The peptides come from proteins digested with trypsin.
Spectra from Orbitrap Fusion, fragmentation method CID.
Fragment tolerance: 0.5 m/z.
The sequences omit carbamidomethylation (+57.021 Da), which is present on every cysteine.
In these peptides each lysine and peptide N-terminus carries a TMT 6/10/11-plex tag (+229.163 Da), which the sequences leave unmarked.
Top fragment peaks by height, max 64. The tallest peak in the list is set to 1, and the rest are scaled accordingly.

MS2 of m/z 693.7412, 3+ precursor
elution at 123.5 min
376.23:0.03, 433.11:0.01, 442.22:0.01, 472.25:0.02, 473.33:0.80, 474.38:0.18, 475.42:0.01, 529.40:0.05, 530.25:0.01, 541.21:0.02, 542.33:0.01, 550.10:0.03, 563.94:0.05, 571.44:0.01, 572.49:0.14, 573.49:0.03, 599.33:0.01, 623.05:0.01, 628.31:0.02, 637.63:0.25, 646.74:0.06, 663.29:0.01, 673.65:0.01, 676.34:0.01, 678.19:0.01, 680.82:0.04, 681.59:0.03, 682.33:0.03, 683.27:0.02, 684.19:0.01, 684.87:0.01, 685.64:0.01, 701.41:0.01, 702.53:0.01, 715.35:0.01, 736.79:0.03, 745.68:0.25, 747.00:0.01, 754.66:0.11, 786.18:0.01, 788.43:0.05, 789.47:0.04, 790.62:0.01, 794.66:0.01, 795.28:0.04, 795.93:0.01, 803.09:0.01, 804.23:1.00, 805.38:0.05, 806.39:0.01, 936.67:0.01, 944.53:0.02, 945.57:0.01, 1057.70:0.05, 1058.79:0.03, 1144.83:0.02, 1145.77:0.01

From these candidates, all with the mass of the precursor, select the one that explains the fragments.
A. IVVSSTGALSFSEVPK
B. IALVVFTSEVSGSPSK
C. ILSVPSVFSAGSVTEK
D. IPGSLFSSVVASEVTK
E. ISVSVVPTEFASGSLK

A, that is, IVVSSTGALSFSEVPK. Series b and y, matched ions: 13 for A, 2 for B, 1 for C, 1 for D and 4 for E.

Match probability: 0.99
Interpreted peaks: 804.23: b14++ | 473.33: y2 | 745.68: b13-H2O++ | 637.63: b11-H2O++ | 474.38: y2 isotope | 572.49: y3 | 754.66: b13++ | 1057.70: b9 | 563.94: b10-H2O++ | 788.43: y5 | 529.40: b9++ | 680.82: b12-H2O++ | 573.49: y3 isotope | 1058.79: b9 isotope | 376.23: y1 | 944.53: b8 | 945.57: b8 isotope